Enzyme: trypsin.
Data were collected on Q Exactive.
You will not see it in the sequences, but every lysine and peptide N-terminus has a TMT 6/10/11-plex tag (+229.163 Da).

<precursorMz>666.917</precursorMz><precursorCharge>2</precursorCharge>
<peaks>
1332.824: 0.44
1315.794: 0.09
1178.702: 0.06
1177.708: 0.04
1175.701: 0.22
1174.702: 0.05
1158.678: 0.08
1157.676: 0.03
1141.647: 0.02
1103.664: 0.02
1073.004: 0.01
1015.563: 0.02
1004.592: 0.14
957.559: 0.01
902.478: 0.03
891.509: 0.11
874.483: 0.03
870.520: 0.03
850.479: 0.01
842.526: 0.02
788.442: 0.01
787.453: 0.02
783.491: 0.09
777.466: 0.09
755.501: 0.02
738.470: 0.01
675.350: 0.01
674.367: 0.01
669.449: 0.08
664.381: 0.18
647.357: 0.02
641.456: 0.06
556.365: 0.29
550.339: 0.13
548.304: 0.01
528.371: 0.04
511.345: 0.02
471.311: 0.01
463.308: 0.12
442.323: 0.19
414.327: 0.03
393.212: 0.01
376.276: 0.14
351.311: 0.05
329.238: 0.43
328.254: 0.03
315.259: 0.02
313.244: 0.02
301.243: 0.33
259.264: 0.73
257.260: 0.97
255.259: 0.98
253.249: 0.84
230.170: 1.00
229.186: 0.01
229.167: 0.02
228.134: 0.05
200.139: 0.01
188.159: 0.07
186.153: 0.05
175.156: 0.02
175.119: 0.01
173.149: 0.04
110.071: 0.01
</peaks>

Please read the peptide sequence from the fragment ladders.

The precursor ion at m/z 666.917 carries charge 2+, so its neutral mass is 1331.819 Da.

y series, read from the C-terminus, beginning at water plus a proton (19.018):
y1 376.276: +357.258 = K(+229.16)
y2 463.308: +87.032 = S
y3 550.339: +87.031 = S
y4 664.381: +114.042 = N
y5 777.466: +113.085 = L/I
y6 891.509: +114.043 = N
y7 1004.592: +113.083 = L/I
MH+ - last y ion: 328.23 = V with the terminal +229.16

From a start of one proton (1.007), the b ions read from the N-terminal end:
b1 329.238: +328.231 = V with the terminal +229.16
b2 442.323: +113.085 = L/I
b3 556.365: +114.042 = N
b4 669.449: +113.084 = L/I
b5 783.491: +114.042 = N
b6 870.520: +87.029 = S
b7 957.559: +87.039 = S
Gap between the last b ion and the whole peptide (MH+, less water): 357.26 = K(+229.16)

The match is VLNLNSSK (calculated mass 1331.818 Da). The steps do not tell L from I, so the letters chosen there are not shown by the ladders.

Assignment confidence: very high
Explained peaks: {"tag ion": 230.170, "a1": 301.243, "b1": 329.238, "y1": 376.276, "a2": 414.327, "b2": 442.323, "y2": 463.308, "a3": 528.371, "y3": 550.339, "b3": 556.365, "a4": 641.456, "y4-NH3": 647.357, "y4": 664.381, "b4": 669.449, "a5": 755.501, "y5": 777.466, "b5": 783.491, "a6": 842.526, "b6": 870.520, "y6-NH3": 874.483, "y6": 891.509, "b7": 957.559, "y7": 1004.592, "parent": 1332.824}